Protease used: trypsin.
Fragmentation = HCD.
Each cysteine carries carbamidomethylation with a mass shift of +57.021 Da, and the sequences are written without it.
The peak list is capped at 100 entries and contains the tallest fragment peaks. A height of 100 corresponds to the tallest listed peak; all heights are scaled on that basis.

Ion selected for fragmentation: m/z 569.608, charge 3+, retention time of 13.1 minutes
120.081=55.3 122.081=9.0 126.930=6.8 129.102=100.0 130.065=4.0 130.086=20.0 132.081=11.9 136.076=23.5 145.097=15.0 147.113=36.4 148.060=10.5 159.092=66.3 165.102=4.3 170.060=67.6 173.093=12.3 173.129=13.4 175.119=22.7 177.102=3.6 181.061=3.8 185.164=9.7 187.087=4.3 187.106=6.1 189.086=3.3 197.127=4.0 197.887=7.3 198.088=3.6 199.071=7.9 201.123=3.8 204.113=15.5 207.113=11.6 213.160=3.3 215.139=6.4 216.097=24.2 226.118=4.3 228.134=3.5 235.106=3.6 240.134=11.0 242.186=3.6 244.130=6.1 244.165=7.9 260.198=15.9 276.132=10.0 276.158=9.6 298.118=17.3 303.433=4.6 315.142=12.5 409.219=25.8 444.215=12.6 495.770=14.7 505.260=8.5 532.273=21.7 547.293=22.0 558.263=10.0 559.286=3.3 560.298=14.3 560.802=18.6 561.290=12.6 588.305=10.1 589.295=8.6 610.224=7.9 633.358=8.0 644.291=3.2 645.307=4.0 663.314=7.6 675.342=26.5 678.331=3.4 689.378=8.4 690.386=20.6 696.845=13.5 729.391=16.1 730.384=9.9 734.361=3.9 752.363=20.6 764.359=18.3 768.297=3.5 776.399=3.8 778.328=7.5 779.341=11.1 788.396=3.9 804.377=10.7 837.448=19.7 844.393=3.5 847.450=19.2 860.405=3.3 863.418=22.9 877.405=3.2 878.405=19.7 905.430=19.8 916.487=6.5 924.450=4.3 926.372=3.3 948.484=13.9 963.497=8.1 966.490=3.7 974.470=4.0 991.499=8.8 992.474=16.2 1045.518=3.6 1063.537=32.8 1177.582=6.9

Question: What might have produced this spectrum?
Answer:
  WQSQNPEGFKTQKE: firm

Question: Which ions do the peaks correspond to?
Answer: y1 at 148.060, y2 at 276.158, y4 at 505.260, y5 at 633.358, y7 at 837.448, y8 at 966.490, y9 at 1063.537, y9++ at 532.273, y10 at 1177.582, y10++ at 589.295, y12++ at 696.845, b2 at 315.142, y4-H2O++ at 244.130, y8-H2O at 948.484, y9-H2O at 1045.518, y13-NH3++ at 752.363, b2-NH3 at 298.118, internal-PEGFK at 559.286, immonium F at 120.081, immonium W at 159.092

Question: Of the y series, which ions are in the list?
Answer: y1, y2, y4, y5, y7, y8, y9, y10 and y12.